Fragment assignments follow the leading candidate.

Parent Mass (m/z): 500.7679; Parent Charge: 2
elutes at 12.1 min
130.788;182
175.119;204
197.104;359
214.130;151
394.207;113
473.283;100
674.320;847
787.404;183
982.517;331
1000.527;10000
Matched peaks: 175.119: y1+; 197.104: b2-NH3+; 214.130: b2+; 394.207: y7++; 674.320: y6+; 787.404: y7+; 1000.527: p+
Peptide matches: {"GRLPNNSSR": 0.90}
PTMs: none
Chemical formula: C39H69N17O14
Calculated monoisotopic mass: 999.5210 Da
Mass error: +0.3 ppm
Intensity explained: 95%
Cleavages seen: 3 of 8
Protein: Histone-lysine N-methyltransferase EZH2 (EZH2, Q15910)
Location: 356-364
Species: Homo sapiens
Precursor neutral mass: 999.521 Da
Residues the ladder does not order: G1-R2, P4-S8

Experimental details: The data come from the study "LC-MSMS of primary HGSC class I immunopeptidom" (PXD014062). Sample organism: Homo sapiens. Experimental condition: material: ovarian tumor tissue; clinical group: high-grade serous ovarian carcinoma; extract: MHC class I immunoprecipitated peptides (W6/32). The analysis was done without digesting the sample with a protease. MS/MS acquired on Q Exactive HF.